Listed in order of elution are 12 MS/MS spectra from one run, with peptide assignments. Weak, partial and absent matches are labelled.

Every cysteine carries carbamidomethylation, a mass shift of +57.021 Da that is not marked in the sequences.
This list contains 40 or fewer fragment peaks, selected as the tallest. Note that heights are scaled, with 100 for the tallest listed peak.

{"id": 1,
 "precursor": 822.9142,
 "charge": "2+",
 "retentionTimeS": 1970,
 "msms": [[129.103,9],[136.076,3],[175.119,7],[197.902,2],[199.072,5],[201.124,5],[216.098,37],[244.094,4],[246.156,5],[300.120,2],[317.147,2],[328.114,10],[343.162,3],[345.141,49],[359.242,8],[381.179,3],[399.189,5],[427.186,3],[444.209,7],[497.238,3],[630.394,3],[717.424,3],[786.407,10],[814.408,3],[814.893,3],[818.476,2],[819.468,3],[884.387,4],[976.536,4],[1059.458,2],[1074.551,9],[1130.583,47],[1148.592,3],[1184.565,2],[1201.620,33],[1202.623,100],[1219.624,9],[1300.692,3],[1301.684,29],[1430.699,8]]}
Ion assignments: y1 (175.119) | y2 (246.156) | y3 (359.242) | y6 (630.394) | y7 (717.424) | y8 (818.476) | y10 (976.536) | y12 (1130.583) | y13 (1201.620) | y14 (1300.692) | b2 (216.098) | b3 (345.141) | b4 (444.209) | b2-NH3 (199.072) | b3-NH3 (328.114) | b4-NH3 (427.186) | b5-H2O (497.238) | a3 (317.147) | precursor-NH3^2+ (814.408) | internal TV (201.124) | internal NE (244.094) | internal NEV (343.162)
Candidates:
1) TNEVAGD(-h2o)GTTSATVLAR - high, 85%
2) another sequence or form - very low, 15%
Elemental formula: C67H113N21O27; Monoisotopic mass: 1643.8115 Da; Mass error: +1.4 ppm; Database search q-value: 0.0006; Taxon: Sordaria macrospora; Order not shown by the fragments: T1-N2, G6-D7, G8-T9, A12-V14

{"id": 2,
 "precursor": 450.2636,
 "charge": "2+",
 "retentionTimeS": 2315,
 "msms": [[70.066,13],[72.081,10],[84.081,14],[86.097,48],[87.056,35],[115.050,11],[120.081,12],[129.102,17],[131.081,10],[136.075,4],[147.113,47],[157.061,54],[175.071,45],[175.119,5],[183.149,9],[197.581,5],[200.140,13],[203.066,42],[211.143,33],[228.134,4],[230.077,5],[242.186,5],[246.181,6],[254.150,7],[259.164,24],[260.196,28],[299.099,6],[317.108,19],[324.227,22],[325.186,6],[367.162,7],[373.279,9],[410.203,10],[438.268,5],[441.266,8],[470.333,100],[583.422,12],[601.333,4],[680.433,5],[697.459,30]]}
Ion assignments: y1 (147.113) | y2 (260.196) | y3 (373.279) | y4 (470.333) | y5 (583.422) | y6 (697.459) | b2 (203.066) | b3 (317.108) | y1-H2O (129.102) | y2-H2O (242.186) | y6-NH3 (680.433) | b3-H2O (299.099) | a2 (175.071) | internal LP-CO (183.149) | internal NL-CO (200.140) | internal LP (211.143) | internal NL (228.134) | internal DN (230.077) | internal LPL (324.227) | internal NLP (325.186) | internal NLPL (438.268) | imm P (70.066) | imm K-NH3 (84.081) | imm L/I (86.097) | imm N (87.056)
Candidates:
1) SDNLPLIK - very high, 99%
Elemental formula: C40H70N10O13; Monoisotopic mass: 898.5124 Da; Mass error: +0.3 ppm; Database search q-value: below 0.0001; Taxon: Sordaria macrospora; Order not shown by the fragments: S1-D2

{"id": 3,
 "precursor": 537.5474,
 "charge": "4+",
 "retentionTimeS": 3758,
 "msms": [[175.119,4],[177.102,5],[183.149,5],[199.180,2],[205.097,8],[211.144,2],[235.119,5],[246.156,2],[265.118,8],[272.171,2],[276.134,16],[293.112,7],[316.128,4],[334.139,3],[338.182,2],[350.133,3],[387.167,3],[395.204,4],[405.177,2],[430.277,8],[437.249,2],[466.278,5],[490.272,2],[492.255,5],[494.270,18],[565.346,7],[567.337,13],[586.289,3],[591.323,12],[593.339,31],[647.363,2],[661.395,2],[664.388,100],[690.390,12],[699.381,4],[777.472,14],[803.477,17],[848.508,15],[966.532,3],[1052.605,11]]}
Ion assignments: y1 (175.119) | y2 (246.156) | y4 (430.277) | y5 (567.337) | y6 (664.388) | y7 (777.472) | y8 (848.508) | y10 (1052.605) | y11^2+ (591.323) | b4 (395.204) | b5 (494.270) | b6 (593.339) | b7 (690.390) | b8 (803.477) | b9 (966.532) | y6-NH3 (647.363) | a5 (466.278) | a6 (565.346) | internal GF-CO (177.102) | internal PI-CO (183.149) | internal GF (205.097) | internal PI (211.144) | internal PH (235.119) | internal YE-CO (265.118) | internal GFA (276.134) | internal YE (293.112) | internal EGF-H2O (316.128) | internal EGF (334.139) | internal VTH (338.182) | internal YEG (350.133) | internal EGFA (405.177) | internal VTHV (437.249)
Candidates:
1) GVTHVVPIYEGFALPHAIAR - very high, 99%
Elemental formula: C101H155N27O25; Monoisotopic mass: 2146.1687 Da; Mass error: -3.8 ppm; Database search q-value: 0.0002; Order not shown by the fragments: G1-H4, G11-F12, A17-I18

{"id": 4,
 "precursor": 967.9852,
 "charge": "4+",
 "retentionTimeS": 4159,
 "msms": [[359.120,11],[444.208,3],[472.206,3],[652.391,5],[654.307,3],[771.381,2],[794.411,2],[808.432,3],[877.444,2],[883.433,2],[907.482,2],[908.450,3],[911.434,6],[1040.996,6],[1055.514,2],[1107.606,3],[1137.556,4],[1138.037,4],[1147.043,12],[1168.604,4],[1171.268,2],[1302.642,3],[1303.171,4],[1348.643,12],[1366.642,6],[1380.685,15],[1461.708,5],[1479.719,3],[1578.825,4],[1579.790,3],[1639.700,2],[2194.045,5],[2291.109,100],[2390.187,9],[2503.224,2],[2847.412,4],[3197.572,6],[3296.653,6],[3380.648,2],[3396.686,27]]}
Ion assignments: y5 (652.391) | y9 (1055.514) | y10 (1168.604) | y12 (1380.685) | y18^2+ (1040.996) | y19 (2194.045) | y20 (2291.109) | y21 (2390.187) | y22 (2503.224) | y23^2+ (1302.642) | y26 (2847.412) | y30 (3197.572) | y31 (3296.653) | b3 (359.120) | b4 (472.206) | b7 (771.381) | b14 (1366.642) | b15 (1479.719) | b16 (1578.825) | y20-NH3^2+ (1137.556) | y32-NH3 (3380.648) | b6-H2O (654.307) | b14-H2O (1348.643) | b15-H2O (1461.708) | a4 (444.208)
Candidates:
1) N(deam)ENITVVGGHSGVTIVPLFSQSNHPDLSSNDQLVHR - moderate, 65%
2) NEN(deam)ITVVGGHSGVTIVPLFSQSNHPDLSSNDQLVHR - very low, 20%
The peaks do not settle the modification site.
Taxon: Sordaria macrospora

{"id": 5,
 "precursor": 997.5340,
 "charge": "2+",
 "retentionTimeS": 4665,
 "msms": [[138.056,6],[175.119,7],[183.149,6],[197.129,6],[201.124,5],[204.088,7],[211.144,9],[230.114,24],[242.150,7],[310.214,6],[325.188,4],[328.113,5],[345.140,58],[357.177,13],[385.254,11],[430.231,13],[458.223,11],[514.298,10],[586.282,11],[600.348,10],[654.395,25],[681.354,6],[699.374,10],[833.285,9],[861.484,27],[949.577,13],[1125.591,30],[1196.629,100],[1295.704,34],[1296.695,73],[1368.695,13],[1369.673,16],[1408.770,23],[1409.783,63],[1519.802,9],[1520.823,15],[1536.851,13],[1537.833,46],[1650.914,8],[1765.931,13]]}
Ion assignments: y1 (175.119) | y3 (385.254) | y5 (600.348) | y10 (1125.591) | y11 (1196.629) | y12 (1295.704) | y13 (1408.770) | y14 (1536.851) | b2 (230.114) | b3 (345.140) | b4 (458.223) | b5 (586.282) | b6 (699.374) | y14-NH3 (1519.802) | b3-NH3 (328.113) | b6-H2O (681.354) | a4 (430.231) | internal PI-CO (183.149) | internal TV (201.124) | internal PI (211.144) | internal IQ (242.150) | internal NPI (325.188) | internal QDI (357.177)
Candidates:
1) TQDIQLVAD(-h2o)DLTVTNPIR - low, 40%
2) TQDIQLVADD(-h2o)LTVTNPIR - low, 40%
3) TQDIQLVADDLT(-h2o)VTNPIR - very low, 5%
The peaks do not settle the modification site.
Taxon: Sordaria macrospora

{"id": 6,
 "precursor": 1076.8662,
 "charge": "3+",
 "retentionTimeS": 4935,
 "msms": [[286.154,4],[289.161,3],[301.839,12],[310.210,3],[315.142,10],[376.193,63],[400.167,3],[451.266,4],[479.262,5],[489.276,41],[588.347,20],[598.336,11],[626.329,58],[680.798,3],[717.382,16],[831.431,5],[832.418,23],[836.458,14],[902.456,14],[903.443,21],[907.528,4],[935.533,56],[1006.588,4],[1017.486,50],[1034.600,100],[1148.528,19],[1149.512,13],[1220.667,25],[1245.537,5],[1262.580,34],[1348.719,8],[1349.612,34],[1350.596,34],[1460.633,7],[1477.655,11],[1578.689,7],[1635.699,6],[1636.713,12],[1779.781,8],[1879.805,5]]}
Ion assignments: y2 (289.161) | y3 (376.193) | y4 (489.276) | y5 (588.347) | y6 (717.382) | y7 (832.418) | y8 (903.443) | y9 (1017.486) | y10 (1148.528) | y11 (1262.580) | y12 (1349.612) | y13 (1477.655) | y14 (1578.689) | y17 (1779.781) | b4 (479.262) | b5 (626.329) | b7 (836.458) | b8 (935.533) | b9 (1034.600) | b10 (1220.667) | b11 (1348.719) | y11-NH3 (1245.537) | y13-NH3 (1460.633) | a4 (451.266) | a5 (598.336) | internal VW (286.154) | internal PLV (310.210) | internal WQ (315.142)
Candidates:
1) LLDHFPLVVWQTGSGTQSNMNAN(deam)EVISNR - moderate, 65%
2) LLDHFPLVVWQTGSGTQSNMN(deam)ANEVISNR - very low, 30%
The peaks do not settle the modification site.
Taxon: Sordaria macrospora

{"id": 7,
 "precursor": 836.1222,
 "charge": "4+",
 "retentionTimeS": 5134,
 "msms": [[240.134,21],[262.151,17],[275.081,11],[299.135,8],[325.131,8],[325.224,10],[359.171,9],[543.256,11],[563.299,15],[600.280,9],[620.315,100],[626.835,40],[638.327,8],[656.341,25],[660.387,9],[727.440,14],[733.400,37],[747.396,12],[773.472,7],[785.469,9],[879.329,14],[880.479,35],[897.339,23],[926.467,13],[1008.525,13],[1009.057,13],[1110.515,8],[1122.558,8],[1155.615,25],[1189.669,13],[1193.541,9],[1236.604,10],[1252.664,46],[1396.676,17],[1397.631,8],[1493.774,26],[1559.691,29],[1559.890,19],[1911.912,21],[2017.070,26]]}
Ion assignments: y4 (563.299) | y5 (620.315) | y6 (733.400) | y7 (880.479) | y8 (1008.525) | y9 (1122.558) | y10 (1236.604) | y12 (1559.691) | y16 (1911.912) | b2 (275.081) | b8 (897.339) | b8-H2O (879.329) | internal PAA (240.134)
Candidates:
1) NCYESGSVWSCVPAAIYCNNQFIGPYQR selected as M+1 - high, 90%
Elemental formula: C146H210N40O45S3; Monoisotopic mass: 3339.4536 Da; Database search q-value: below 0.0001; Taxon: Sordaria macrospora; Order not shown by the fragments: N1-C2, Y3-V8, W9-V12, P13-I16, Y17-C18, P25-R28

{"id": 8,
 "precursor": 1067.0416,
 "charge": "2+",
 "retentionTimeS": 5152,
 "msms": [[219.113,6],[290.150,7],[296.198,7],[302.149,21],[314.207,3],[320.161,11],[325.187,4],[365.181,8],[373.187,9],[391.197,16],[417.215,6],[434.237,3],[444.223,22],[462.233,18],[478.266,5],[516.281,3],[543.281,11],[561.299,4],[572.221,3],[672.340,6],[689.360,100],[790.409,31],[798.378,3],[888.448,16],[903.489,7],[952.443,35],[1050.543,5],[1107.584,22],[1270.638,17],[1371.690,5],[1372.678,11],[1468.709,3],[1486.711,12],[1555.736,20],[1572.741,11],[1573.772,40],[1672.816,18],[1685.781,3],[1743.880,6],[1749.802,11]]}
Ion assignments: y2 (365.181) | y3 (478.266) | y5 (689.360) | y6 (790.409) | y7 (903.489) | y8 (1050.543) | y9 (1107.584) | y10 (1270.638) | y11 (1371.690) | y13 (1572.741) | b3 (320.161) | b4 (391.197) | b5 (462.233) | b6 (561.299) | y5-NH3 (672.340) | y12-NH3 (1468.709) | y13-NH3 (1555.736) | b3-H2O (302.149) | b4-H2O (373.187) | b5-H2O (444.223) | a5 (434.237) | internal FA (219.113) | internal FAA (290.150) | internal PNL (325.187)
Candidates:
1) ATFAAVSNTYGFLTPNLW(diox)K - high, 90%
Elemental formula: C100H145N23O29; Monoisotopic mass: 2132.0579 Da; Mass error: +5.1 ppm; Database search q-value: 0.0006; Taxon: Sordaria macrospora; Order not shown by the fragments: A1-F3, S7-N8, P15-N16, W18-K19

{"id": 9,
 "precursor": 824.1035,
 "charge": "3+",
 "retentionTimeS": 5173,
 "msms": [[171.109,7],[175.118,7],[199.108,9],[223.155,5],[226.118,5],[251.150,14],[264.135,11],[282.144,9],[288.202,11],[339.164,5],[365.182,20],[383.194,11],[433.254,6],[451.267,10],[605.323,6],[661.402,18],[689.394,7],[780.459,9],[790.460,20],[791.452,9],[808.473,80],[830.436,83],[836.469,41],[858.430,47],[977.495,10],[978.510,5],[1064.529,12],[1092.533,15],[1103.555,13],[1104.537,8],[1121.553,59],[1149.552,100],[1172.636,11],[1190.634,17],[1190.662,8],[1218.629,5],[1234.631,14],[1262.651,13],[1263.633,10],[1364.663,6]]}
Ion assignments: y1 (175.118) | y2 (288.202) | y5 (605.323) | y7 (830.436) | y8 (977.495) | y9 (1092.533) | y10 (1149.552) | y11 (1262.651) | b2 (251.150) | b4 (451.267) | b6 (661.402) | b7 (808.473) | b4-H2O (433.254) | b7-H2O (790.460) | b11-H2O (1190.662) | a2 (223.155) | internal PT (199.108) | internal PQ (226.118)
Candidates:
1) HLSLPLFPTTTIGS(fo)FPQTSEIR - moderate, 70%
2) HLSLPLFPT(fo)TTIGSFPQTSEIR - very low, 5%
3) HLSLPLFPTT(fo)TIGSFPQTSEIR - very low, 5%
4) HLSLPLFPTTT(fo)IGSFPQTSEIR - very low, 5%
5) another sequence or form - very low, 15%
The peaks do not settle the modification site.
Taxon: Sordaria macrospora

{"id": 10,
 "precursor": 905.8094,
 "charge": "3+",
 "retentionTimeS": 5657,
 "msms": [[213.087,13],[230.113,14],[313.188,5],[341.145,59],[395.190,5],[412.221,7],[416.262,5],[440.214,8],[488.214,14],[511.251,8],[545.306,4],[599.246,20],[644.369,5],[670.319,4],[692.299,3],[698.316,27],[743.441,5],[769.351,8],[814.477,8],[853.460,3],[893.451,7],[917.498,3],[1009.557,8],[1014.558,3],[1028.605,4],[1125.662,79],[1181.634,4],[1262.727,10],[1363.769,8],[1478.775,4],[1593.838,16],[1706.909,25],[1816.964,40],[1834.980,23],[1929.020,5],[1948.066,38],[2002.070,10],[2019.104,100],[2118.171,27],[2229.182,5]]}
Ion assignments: y3 (416.262) | y4 (545.306) | y5 (644.369) | y6 (743.441) | y7 (814.477) | y9 (1028.605) | y10 (1125.662) | y11 (1262.727) | y12 (1363.769) | y13 (1478.775) | y15^2+ (853.460) | y16^2+ (917.498) | y18^2+ (1009.557) | b5 (599.246) | b6 (698.316) | b7 (769.351) | y16-NH3 (1816.964) | a6 (670.319) | internal AIQ (313.188) | internal PDQ (341.145) | internal PDQV (440.214) | internal FPDQ (488.214) | internal PDQVA (511.251)
Candidates:
1) (pyro)-EFPDQVAIQLNDTHPTLAVVELQR - moderate, 75%
2) another sequence or form - very low, 25%

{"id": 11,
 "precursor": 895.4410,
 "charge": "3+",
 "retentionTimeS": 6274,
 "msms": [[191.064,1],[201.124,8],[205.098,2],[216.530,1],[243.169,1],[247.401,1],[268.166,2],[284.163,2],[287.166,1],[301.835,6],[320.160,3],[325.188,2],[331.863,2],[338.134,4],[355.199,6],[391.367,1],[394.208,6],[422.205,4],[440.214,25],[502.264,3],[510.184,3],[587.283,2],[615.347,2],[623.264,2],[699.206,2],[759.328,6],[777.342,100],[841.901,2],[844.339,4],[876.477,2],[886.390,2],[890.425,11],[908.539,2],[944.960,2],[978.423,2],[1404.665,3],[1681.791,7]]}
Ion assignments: y2 (191.064) | y3 (338.134) | y5 (510.184) | y6 (623.264) | y8 (777.342) | y9 (890.425) | b2 (201.124) | b15 (1681.791) | y8-H2O (759.328) | b3-H2O (284.163) | b4-H2O (355.199) | b5-H2O (502.264) | b6-H2O (615.347) | internal FG (205.098) | internal IPG (268.166) | internal TAF (320.160) | internal PGLG (325.188) | internal PGLGD (440.214) | internal PGLGDF (587.283)
Candidates:
1) TVTAFIDQGLDDKNYIIPGLGDFGD - high, 90%
Elemental formula: C121H182N28O41; Monoisotopic mass: 2683.3017 Da; Mass error: -0.2 ppm; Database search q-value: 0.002; Taxon: Sordaria macrospora; Order not shown by the fragments: T1-V2, T3-Y15, P18-G19, G21-D22, G24-D25

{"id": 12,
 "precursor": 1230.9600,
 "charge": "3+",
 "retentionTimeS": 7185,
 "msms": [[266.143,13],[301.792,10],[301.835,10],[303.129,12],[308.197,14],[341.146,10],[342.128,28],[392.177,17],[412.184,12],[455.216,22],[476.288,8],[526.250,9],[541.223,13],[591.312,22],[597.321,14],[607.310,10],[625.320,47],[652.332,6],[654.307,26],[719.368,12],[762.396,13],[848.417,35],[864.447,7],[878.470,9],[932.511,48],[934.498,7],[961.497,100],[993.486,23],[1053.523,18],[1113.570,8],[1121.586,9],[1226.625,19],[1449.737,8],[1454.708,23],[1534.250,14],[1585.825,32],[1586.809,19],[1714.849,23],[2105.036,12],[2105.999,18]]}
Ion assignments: y5 (392.177) | y7 (652.332) | y10 (1113.570) | y20^2+ (1053.523) | b6 (625.320) | b9 (932.511) | b15 (1585.825) | b6-H2O (607.310) | b14-H2O (1454.708) | a6 (597.321) | internal SGAS (303.129) | internal LPP (308.197) | internal PDQ(deam) (342.128) | internal PANE (412.184) | internal PDQ(deam)L (455.216) | internal PPLPA (476.288) | internal PANEE (541.223) | internal PPAPID (591.312) | internal PANEEL (654.307)
Candidates:
1) VAPDQ(deam)LPPLPANEELPPAPIDSSIDKWFFISGASA - low, 55%
2) another sequence or form - low, 45%

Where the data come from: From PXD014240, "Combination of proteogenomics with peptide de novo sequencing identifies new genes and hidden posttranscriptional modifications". The sample comes from Sordaria macrospora. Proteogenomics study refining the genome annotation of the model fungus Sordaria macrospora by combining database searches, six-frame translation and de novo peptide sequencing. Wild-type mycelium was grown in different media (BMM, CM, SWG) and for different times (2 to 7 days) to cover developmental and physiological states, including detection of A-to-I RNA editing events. The sample: strain: R19027 (wild type); genotype: wild type; genome: PRJNA391581; material: mycelium; time: 7 days; medium: BMM liquid medium; method: trypsin digestion, pH 8. Protease used: trypsin.